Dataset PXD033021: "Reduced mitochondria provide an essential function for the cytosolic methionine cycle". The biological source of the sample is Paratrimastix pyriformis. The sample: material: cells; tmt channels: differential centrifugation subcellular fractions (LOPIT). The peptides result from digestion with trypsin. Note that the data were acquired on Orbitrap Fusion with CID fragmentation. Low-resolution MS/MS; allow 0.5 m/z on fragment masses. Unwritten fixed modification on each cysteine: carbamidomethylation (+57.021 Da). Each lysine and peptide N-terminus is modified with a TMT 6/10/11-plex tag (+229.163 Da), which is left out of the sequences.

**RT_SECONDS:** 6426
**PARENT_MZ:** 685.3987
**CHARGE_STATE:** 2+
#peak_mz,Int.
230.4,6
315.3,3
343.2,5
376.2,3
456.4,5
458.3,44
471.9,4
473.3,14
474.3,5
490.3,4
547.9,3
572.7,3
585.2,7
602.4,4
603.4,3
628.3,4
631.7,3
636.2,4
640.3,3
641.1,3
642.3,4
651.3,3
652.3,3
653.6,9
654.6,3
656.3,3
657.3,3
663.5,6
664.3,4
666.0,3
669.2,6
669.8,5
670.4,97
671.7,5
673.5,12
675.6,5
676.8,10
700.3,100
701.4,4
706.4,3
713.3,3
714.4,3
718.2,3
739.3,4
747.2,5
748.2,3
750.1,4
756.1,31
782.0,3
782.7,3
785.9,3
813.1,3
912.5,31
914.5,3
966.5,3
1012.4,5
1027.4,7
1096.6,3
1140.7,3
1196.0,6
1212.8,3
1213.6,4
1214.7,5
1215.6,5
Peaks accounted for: y4 (458.3), y6 (670.4), y8 (914.5), b1 (343.2), b2 (456.4), b4 (700.3), b6 (912.5), b8 (1096.6), y6-H2O (652.3), y6-NH3 (653.6), a1 (315.3), y6-NH3 13C (654.6), b4 13C (701.4)
ID: LLQ[Deamidated]DPDLAVR, probability 0.99
Chemical formula: C58[13C]4H105N14[15N]O19
Monoisotopic mass: 1368.7816 Da
Precursor mass error: +0.9 ppm
Backbone bonds with an ion: 5 of 9
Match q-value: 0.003
Protein match: Cullin-associated NEDD8-dissociated protein 1 (PAPYR_1660, A0ABQ8UUC3)
Order not fixed by the main ion series: Q3-D4, P5-D6, L7-A8, V9-R10